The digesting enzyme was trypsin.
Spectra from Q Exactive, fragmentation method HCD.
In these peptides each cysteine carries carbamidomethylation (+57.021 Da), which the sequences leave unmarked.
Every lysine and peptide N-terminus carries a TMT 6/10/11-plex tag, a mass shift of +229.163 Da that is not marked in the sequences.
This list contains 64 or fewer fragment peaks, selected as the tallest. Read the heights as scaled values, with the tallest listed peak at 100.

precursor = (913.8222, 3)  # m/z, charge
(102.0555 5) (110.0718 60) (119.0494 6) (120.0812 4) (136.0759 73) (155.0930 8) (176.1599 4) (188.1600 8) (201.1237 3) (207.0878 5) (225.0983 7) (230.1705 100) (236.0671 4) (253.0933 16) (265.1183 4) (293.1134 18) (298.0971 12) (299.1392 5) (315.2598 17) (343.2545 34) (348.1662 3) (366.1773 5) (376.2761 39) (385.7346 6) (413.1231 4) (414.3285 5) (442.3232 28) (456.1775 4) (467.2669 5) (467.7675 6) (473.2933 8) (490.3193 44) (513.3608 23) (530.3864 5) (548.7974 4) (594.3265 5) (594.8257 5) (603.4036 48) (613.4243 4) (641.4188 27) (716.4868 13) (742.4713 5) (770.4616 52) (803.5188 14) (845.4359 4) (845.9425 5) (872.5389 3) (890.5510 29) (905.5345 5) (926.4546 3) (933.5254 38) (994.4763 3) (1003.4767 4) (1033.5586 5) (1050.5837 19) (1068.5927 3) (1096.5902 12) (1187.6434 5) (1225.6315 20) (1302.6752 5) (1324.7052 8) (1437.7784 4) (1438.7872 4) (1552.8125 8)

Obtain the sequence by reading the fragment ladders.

The precursor appears at m/z 913.8222 with charge 3+; its neutral mass is 2738.445 Da.

The y series goes from the C-terminus, and its starting value is water plus a proton (19.018):
y1 376.2761: +357.2583 = K(+229.16)
y2 490.3193: +114.0432 = N
y3 603.4036: +113.0843 = L/I
y4 716.4868: +113.0832 = L/I
y5 803.5188: +87.0320 = S
y6 890.5510: +87.0322 = S
y7 1050.5837: +160.0327 = C(+57.02)
y8 1187.6434: +137.0597 = H
y9 1302.6752: +115.0318 = D
From the end of the y ladder to the whole peptide (MH+): 1436.78 = an unassigned stretch

From a start of one proton (1.007), the b ions read from the N-terminal end:
b1 343.2545: +342.2472 = L/I with the terminal +229.16
b2 442.3232: +99.0687 = V
b3 513.3608: +71.0376 = A
b4 641.4188: +128.0580 = Q
b5 770.4616: +129.0428 = E
b6 933.5254: +163.0638 = Y
b7 1096.5902: +163.0648 = Y
b8 1225.6315: +129.0413 = E
b9 1324.7052: +99.0737 = V
b10 1437.7784: +113.0732 = L/I
b11 1552.8125: +115.0341 = D

Assigned peptide LVAQEYYEVLDHCSSILNK, theoretical mass 2738.435 Da. Note that the steps do not separate L from I.

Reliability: 99%
Fragment annotation:
imm E 102.0555
imm H 110.0718
imm Y 136.0759
SI internal 201.1237
DH-28 internal 225.0983
whole tag 230.1705
DH internal 253.0933
EY-28 internal 265.1183
EY internal 293.1134
HC internal 298.0971
a1 315.2598
b1 343.2545
LDH internal 366.1773
y1 376.2761
DHC internal 413.1231
a2 414.3285
b2 442.3232
EYY internal 456.1775
y2-17 473.2933
y2 490.3193
b3 513.3608
y8(2+) 594.3265
y8(2+) M+1 594.8257
y3 603.4036
a4 613.4243
b4 641.4188
y4 716.4868
a5 742.4713
b5 770.4616
y5 803.5188
b12(2+) 845.4359
b12(2+) M+1 845.9425
y6-18 872.5389
y6 890.5510
a6 905.5345
b6 933.5254
b15-18(2+) 1003.4767
y7-17 1033.5586
y7 1050.5837
a7 1068.5927
b7 1096.5902
y8 1187.6434
b8 1225.6315
y9 1302.6752
b9 1324.7052
b10 1437.7784
b10 M+1 1438.7872
b11 1552.8125